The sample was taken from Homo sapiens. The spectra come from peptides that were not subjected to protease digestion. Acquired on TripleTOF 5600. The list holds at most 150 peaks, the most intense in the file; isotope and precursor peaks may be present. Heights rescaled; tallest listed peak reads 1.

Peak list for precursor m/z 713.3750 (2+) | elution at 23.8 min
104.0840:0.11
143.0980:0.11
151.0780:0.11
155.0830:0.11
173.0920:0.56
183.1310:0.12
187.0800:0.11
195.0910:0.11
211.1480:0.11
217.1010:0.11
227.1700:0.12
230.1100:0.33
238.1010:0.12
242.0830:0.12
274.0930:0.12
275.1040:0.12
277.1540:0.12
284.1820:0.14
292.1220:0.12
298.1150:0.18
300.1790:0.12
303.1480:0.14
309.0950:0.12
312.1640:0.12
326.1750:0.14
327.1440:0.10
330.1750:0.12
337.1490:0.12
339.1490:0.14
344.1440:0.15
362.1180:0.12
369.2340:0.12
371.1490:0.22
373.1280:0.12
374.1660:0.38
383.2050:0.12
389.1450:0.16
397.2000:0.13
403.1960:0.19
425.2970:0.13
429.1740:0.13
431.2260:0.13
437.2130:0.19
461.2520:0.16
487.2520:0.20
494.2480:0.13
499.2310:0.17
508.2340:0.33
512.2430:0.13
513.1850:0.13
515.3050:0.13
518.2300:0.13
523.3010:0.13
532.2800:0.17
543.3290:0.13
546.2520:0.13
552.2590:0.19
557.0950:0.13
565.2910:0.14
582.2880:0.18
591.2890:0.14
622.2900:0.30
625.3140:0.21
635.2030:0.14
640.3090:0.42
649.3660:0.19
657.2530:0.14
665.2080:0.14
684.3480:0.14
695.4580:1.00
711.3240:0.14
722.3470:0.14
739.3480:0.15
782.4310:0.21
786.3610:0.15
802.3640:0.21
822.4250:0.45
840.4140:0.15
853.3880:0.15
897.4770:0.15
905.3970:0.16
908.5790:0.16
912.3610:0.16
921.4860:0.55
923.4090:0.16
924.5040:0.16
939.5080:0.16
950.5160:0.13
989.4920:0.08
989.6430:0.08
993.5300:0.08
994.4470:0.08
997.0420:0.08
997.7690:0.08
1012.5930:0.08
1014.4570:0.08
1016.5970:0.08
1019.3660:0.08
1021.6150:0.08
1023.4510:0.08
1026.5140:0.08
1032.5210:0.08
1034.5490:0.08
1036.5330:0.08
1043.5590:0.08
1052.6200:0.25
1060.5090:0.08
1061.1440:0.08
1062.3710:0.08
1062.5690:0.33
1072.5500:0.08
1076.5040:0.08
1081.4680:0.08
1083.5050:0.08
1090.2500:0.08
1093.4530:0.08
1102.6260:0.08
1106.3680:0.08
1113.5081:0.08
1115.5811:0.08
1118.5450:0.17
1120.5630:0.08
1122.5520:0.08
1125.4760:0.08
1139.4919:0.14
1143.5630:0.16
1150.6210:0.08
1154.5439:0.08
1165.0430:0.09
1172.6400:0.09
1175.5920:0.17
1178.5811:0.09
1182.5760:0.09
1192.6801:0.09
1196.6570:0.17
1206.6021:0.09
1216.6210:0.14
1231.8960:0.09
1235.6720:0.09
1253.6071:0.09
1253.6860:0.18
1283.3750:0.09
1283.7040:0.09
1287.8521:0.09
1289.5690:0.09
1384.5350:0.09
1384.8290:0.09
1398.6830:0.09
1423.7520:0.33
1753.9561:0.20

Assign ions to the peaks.
173.09 = y2, 921.49 = b9-H2O, 822.43 = b8-H2O, 640.31 = b6, 374.17 = y5, 230.11 = y3, 508.23 = b5-NH3, 622.29 = b6-H2O, 487.25 = y6, 437.21 = b4-NH3, 1253.69 = b13, 1196.66 = b12, 939.51 = b9, 840.41 = b8, 739.35 = b7, 722.35 = b7-NH3, 326.18 = int. PID, 512.24 = int. PIDAD, 155.08 = y2-H2O, 1235.67 = b13-H2O, 1182.58 = y13-H2O, 1178.58 = b12-H2O, 1034.55 = b10-H2O

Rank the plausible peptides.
{"QPIDADVTVIGSGPG": "99%"}

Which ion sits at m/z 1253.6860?
At m/z 1253.6860 the ion is b13, which denotes the first 13 residues (QPIDADVTVIGSG), charge 1+.

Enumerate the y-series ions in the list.
y2, y3, y5 and y6.